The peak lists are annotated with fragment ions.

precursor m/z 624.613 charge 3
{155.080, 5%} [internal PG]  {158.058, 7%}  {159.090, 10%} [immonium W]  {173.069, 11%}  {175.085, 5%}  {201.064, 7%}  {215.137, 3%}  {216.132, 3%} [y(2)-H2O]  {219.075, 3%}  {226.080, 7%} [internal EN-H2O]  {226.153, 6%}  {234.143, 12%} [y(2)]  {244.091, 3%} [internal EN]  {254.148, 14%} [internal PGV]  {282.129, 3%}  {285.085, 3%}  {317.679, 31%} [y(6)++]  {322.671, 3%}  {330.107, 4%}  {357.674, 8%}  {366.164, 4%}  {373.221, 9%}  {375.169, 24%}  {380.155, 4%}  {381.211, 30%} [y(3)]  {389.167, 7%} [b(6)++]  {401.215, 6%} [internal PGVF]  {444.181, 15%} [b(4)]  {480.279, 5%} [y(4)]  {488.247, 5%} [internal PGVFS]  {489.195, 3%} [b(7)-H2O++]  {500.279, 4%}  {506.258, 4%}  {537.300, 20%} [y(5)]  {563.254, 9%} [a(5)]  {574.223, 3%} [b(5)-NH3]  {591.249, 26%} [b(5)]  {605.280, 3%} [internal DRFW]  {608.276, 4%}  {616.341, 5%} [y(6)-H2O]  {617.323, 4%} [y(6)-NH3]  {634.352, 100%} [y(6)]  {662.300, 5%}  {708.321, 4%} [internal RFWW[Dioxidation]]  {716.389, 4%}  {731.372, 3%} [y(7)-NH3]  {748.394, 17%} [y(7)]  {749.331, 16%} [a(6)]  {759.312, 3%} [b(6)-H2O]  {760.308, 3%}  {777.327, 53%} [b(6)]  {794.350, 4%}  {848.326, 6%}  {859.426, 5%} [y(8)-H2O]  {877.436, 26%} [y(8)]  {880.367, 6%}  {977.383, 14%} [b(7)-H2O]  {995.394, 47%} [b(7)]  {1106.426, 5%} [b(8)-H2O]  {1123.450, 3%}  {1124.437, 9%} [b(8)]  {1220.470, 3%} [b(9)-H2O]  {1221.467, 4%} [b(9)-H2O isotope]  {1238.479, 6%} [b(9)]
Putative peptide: DGDRFWW[Dioxidation]ENPGVFSK - 90%
Modified residues: dioxidation on W7 | Intensity explained: 79% | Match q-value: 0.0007 | Protein match: Myeloperoxidase (Mpo, P11247) | Protein positions: 648-662

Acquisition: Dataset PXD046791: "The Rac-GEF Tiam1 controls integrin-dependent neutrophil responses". Species of origin: Mus musculus. The sample: material: neutrophils; treatment: fMLP; bait GST-Rac1-G15A; extract: GST-Rac1-G15A pull-down, high-pH reversed-phase fractions. The digesting enzyme was trypsin. Fragmentation by HCD; spectra measured on Orbitrap Fusion Lumos.